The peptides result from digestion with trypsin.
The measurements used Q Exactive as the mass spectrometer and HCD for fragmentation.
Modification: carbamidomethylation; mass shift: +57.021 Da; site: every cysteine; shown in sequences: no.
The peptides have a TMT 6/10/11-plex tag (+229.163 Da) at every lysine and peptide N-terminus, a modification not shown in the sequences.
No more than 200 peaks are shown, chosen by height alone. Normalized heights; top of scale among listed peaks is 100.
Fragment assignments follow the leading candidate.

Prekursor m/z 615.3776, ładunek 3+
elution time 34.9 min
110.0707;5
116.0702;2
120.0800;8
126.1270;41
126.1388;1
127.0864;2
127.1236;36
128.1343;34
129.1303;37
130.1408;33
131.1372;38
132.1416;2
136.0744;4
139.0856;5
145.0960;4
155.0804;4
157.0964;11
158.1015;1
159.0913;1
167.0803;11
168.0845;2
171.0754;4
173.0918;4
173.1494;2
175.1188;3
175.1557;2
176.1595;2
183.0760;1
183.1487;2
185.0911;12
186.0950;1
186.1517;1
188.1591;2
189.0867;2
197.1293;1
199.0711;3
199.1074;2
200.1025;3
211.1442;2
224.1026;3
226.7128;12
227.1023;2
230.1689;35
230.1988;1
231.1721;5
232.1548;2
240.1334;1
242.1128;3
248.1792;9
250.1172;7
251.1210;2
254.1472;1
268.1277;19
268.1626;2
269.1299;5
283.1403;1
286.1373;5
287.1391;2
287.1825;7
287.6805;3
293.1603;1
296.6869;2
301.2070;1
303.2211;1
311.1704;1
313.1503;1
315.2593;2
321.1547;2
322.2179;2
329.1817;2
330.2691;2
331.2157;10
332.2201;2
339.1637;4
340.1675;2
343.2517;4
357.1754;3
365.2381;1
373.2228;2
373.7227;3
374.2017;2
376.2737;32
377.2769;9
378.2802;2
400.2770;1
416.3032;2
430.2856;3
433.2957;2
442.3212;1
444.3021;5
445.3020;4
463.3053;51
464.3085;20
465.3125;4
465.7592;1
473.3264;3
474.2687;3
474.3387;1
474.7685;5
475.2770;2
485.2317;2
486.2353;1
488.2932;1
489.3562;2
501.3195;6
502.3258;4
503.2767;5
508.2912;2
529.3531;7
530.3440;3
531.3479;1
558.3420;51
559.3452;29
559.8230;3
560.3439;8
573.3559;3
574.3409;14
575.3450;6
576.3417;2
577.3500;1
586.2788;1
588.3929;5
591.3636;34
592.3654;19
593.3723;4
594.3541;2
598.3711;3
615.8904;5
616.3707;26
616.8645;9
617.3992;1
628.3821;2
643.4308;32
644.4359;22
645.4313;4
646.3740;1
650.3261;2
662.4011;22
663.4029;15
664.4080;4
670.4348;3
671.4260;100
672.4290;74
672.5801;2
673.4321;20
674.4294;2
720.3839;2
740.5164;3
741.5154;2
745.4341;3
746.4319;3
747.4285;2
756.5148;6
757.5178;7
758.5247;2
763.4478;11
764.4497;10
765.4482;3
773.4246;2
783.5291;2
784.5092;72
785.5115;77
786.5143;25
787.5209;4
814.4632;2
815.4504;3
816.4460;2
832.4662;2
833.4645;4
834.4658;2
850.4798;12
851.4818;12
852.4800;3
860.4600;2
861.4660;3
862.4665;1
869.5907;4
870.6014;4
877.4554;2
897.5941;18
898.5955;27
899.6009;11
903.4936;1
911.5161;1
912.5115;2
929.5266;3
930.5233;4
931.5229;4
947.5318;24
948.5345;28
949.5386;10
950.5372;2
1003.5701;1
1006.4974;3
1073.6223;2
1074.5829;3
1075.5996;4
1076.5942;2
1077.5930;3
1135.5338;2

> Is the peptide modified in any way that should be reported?
Negative.

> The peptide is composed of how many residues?
14 residues.

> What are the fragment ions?
376.2737 y1, 463.3053 y2, 232.1548 y2++, 591.3636 y3, 662.4011 y4, 763.4478 y5, 850.4798 y6, 947.5318 y7, 474.2687 y7++, 331.2157 b1, 444.3021 b2, 501.3195 b3, 558.3420 b4, 671.4260 b5, 784.5092 b6, 897.5941 b7, 445.3020 y2-H2O, 573.3559 y3-H2O, 574.3409 y3-NH3, 287.1825 y3-H2O++, 745.4341 y5-H2O, 373.2228 y5-H2O++, 832.4662 y6-H2O, 929.5266 y7-H2O, 465.7592 y7-NH3++, 303.2211 a1, 416.3032 a2, 473.3264 a3, 530.3440 a4, 643.4308 a5, 756.5148 a6, 869.5907 a7, 145.0960 int TA-CO, 155.0804 int TA-H2O, 157.0964 int PS-CO, 167.0803 int PS-H2O, 171.0754 int ST-H2O, 173.0918 int TA, 183.1487 int LP-CO, 185.0911 int PS, 189.0867 int ST, 200.1025 int AQ, 211.1442 int LP, 268.1277 int PST-H2O, 286.1373 int PST, 287.1391 int AQS, 357.1754 int PSTA, 485.2317 int PSTAQ, 230.1689 intact tag, 126.1270 tag reporter, 127.1236 tag reporter, 128.1343 tag reporter, 129.1303 tag reporter, 130.1408 tag reporter, 131.1372 tag reporter, 132.1416 tag reporter iso1, 158.1015 int PS-CO iso1, 168.0845 int PS-H2O iso1, 186.0950 int PS iso1, 231.1721 intact tag iso1, 269.1299 int PST-H2O iso1, 287.6805 y3-H2O++ iso1, 332.2201 b1 iso1, 377.2769 y1 iso1, 378.2802 y1 iso2, 464.3085 y2 iso1, 465.3125 y2 iso2, 502.3258 b3 iso1, 531.3479 a4 iso1, 559.3452 b4 iso1, 560.3439 b4 iso2, 575.3450 y3-NH3 iso1, 576.3417 y3-NH3 iso2, 577.3500 y3-NH3 iso3, 592.3654 y3 iso1, 593.3723 y3 iso2, 644.4359 a5 iso1, 645.4313 a5 iso2, 663.4029 y4 iso1, 664.4080 y4 iso2, 672.4290 b5 iso1, 673.4321 b5 iso2, 674.4294 b5 iso3, 746.4319 y5-H2O iso1, 747.4285 y5-H2O iso2, 764.4497 y5 iso1, 765.4482 y5 iso2, 851.4818 y6 iso1, 852.4800 y6 iso2, 948.5345 y7 iso1, 949.5386 y7 iso2, 950.5372 y7 iso3

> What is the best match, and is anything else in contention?
TLGGILLPSTAQSK
P(correct): 99%
Other contenders: n/a

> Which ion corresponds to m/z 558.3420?
m/z 558.3420, ion b4, the first 4 residues (TLGG), charge 1+.

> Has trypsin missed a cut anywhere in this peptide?
There are none.